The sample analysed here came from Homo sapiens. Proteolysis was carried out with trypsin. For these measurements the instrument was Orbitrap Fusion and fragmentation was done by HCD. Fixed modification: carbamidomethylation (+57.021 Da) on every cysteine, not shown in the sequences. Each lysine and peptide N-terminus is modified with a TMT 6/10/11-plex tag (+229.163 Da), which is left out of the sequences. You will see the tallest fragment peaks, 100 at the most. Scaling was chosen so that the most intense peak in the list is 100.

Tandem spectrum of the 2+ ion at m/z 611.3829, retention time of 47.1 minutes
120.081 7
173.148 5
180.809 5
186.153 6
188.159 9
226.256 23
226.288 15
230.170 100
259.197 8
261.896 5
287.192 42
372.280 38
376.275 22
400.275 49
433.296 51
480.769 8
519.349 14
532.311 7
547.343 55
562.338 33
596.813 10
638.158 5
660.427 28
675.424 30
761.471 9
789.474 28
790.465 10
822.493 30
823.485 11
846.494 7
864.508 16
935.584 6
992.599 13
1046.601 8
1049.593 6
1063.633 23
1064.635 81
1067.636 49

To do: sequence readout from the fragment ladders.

At charge 2+, a precursor m/z of 611.3829 gives a neutral mass of 1220.751 Da.

y series from the C-terminal end, starting value H2O + H+ (19.018):
y1 376.275: +357.257 = K(+229.16)
y2 433.296: +57.021 = G
y3 562.338: +129.042 = E
y4 675.424: +113.086 = L/I
y5 822.493: +147.069 = F
y6 935.584: +113.091 = L/I
Between the last y ion and the whole peptide (MH+): 286.17 = G with the terminal +229.16

The b ions, taken from the N-terminus, build up from a proton (1.007):
b1 287.192: +286.185 = G with the terminal +229.16
b2 400.275: +113.083 = L/I
b3 547.343: +147.068 = F
b4 660.427: +113.084 = L/I
b5 789.474: +129.047 = E
b6 846.494: +57.020 = G
From: last b ion; to: whole peptide (MH+ - H2O); difference: 357.25 = K(+229.16)

It matches GLFLEGK, which is 1220.753 Da by calculation. The mass differences alone cannot distinguish L from I.

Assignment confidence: secure
Labelled peaks: y1 = 376.275; y2 = 433.296; y3 = 562.338; y4 = 675.424; y5 = 822.493; y6 = 935.584; b1 = 287.192; b2 = 400.275; b3 = 547.343; b4 = 660.427; b5 = 789.474; b6 = 846.494; a1 = 259.197; a2 = 372.280; a3 = 519.349; a5 = 761.471; imm. F = 120.081; intact tag = 230.170